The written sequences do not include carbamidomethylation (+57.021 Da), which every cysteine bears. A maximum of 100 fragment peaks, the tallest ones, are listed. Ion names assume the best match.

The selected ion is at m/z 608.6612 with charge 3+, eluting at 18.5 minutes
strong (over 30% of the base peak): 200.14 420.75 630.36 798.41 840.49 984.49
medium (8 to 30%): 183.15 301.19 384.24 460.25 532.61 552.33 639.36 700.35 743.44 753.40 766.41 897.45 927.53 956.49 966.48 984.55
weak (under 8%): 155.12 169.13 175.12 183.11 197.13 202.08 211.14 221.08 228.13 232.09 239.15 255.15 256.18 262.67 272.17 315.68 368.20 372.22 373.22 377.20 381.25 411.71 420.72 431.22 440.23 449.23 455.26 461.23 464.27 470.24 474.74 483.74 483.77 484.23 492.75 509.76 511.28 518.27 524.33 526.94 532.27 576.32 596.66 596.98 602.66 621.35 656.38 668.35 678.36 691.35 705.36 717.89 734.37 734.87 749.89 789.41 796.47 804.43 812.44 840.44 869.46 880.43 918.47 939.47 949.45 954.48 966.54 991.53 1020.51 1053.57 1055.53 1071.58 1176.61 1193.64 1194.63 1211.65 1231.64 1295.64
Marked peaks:
- 175.12: y1 +R
- 272.17: y2 +P
- 373.22: y3 +T
- 460.25: y4 +S
- 630.36: y5 +K[+42.0106]
- 315.68: y5^2
- 743.44: y6 +I
- 372.22: y6^2
- 840.49: y7 +P
- 420.75: y7^2
- 927.53: y8 +S
- 464.27: y8^2
- 984.55: y9 +G
- 1071.58: y10 +S
- 256.18: b2 +VR
- 384.24: b3 +Q
- 552.33: b5 +PA
- 639.36: b6 +S
- 753.40: b7 +N
- 377.20: b7^2
- 840.44: b8 +S
- 420.72: b8^2
- 897.45: b9 +G
- 449.23: b9^2
- 984.49: b10 +S
- 492.75: b10^2
- 1194.63: b12 +PI
- 255.15: y2-NH3
- 455.26: y8-H2O^2
- 966.54: y9-H2O
- 483.77: y9-H2O^2
- 1053.57: y10-H2O
- 239.15: b2-NH3
- 621.35: b6-H2O
- 368.20: b7-H2O^2
- 411.71: b8-H2O^2
- 880.43: b9-NH3
- 440.23: b9-H2O^2
- 966.48: b10-H2O
- 483.74: b10-H2O^2
- 484.23: b10-NH3^2
- 532.27: b11-H2O^2
- 1176.61: b12-H2O
- 524.33: a5
- 812.44: a8
- 869.46: a9
- 956.49: a10
- 602.66: precursor-H2O^3
- 183.15: int. PI-CO
- 202.08: int. SN
- 211.14: int. PI
- 232.09: int. SGS
- 381.25: int. PIK[+42.0106]
Candidate: VRQPASNSGSPIK[+42.0106]STPR
Chance of being right: 0.90
Alternatives: -
Modified residues: acetylation on K13
Formula: C76H130N26O26
Theoretical neutral mass: 1822.9650 Da
Mass error: -1.7 ppm
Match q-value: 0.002
Taxon: Saccharomyces cerevisiae
Measured neutral mass: 1822.962 Da

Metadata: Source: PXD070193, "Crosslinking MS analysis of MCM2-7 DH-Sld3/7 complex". The sample is from Saccharomyces cerevisiae. The sample: run type: fraction series; material: purified MCM2-7 double hexamer-Sld3/Sld7 protein complex; treatment: BS3 crosslinking; dose: 5 mM BS3; extract: tryptic peptides, size exclusion enriched crosslinked peptides; fraction: SEC fraction 10. The peptides come from proteins digested with trypsin. MS used: Orbitrap Fusion Lumos.